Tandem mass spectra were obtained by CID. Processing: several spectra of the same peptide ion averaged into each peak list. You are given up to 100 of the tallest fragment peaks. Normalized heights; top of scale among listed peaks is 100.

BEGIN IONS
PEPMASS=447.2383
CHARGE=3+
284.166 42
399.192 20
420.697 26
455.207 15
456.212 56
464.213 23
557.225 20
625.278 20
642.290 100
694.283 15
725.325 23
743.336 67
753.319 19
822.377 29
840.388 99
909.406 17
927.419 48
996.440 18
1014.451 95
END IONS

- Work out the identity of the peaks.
  - 284.166: y(2)
- 399.192: y(3)
- 456.212: y(4)
- 642.290: y(5)
- 743.336: y(6)
- 840.388: y(7)
- 420.697: y(7)^2+
- 927.419: y(8)
- 464.213: y(8)^2+
- 1014.451: y(9)
- 725.325: y(6)-H2O
- 822.377: y(7)-H2O
- 909.406: y(8)-H2O
- 455.207: y(8)-H2O^2+
- 996.440: y(9)-H2O
- 557.225: PTWGN[Deamidated] internal
- 694.283: PTWGN[Deamidated]H internal

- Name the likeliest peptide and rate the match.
  VLISSPTWGN[Deamidated]HK
Conf.: 99%

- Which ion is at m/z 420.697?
  m/z 420.697, ion y(7)^2+, the last 7 residues (PTWGNHK), charge 2+.

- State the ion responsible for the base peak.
  The peak at m/z 642.290 is assigned to y(5), which represents the last 5 residues (WGNHK), charge 1+.

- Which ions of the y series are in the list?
  y2, y3, y4, y5, y6, y7, y8 and y9.